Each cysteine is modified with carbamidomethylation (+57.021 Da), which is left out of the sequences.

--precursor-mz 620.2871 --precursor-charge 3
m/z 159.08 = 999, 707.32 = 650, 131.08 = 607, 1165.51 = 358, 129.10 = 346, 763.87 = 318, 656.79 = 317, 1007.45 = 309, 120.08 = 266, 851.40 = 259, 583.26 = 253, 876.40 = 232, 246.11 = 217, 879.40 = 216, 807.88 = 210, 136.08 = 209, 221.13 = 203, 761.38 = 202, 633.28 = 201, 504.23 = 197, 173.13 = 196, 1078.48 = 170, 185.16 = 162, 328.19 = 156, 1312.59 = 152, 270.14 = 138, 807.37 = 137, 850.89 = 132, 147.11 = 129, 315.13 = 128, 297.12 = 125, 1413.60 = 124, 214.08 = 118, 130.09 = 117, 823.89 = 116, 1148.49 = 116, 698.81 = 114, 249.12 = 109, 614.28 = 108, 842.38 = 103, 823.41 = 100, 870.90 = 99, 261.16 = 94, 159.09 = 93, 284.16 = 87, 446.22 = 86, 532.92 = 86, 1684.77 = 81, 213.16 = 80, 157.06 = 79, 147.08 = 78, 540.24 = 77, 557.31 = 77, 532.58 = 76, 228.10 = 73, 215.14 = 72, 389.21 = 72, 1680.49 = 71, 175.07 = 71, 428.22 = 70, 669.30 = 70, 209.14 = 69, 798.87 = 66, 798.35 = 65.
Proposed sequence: TGSSLTFSAMDKEENNK
ID confidence: 0.99
PTMs: none; Monoisotopic mass: 1857.8415 Da; Bond coverage: 14 of 16; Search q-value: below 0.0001; Species: Caenorhabditis elegans
Matched peaks: 120.08 imm. F, 129.10 y1-H2O, 130.09 y1-NH3, 131.08 y2++, 147.08 internal-SS-CO, 147.11 y1, 157.06 internal-SS-H2O, 159.08 b2, 175.07 internal-SS, 215.14 internal-LT, 221.13 internal-TF-CO, 228.10 b3-H2O, 246.11 b3, 249.12 internal-TF, 261.16 y2, 315.13 b4-H2O, 428.22 b5-H2O, 446.22 b5, 583.26 y10++, 614.28 parent-H2O+++, 633.28 y5, 656.79 y11++, 669.30 b13-H2O++, 707.32 y12++, 761.38 y6, 763.87 y13++, 798.87 y14-NH3++, 807.37 y14++, 807.88 y14++ isotope, 842.38 y15-NH3++, 850.89 y15++, 870.90 y16-NH3++, 876.40 y7, 879.40 y16++, 1007.45 y8, 1078.48 y9, 1148.49 y10-NH3, 1165.51 y10, 1312.59 y11

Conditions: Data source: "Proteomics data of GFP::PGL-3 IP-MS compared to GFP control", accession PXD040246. The specimen is from Caenorhabditis elegans. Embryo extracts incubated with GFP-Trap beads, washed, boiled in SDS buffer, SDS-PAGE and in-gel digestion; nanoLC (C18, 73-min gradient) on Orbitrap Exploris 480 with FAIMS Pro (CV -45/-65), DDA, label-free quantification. The sample: material: embryos; treatment: heat stress (26 °C); extract: GFP-Trap immunoprecipitation. Digestion protease: trypsin. MS2 spectra: HCD, acquired on Orbitrap Exploris 480.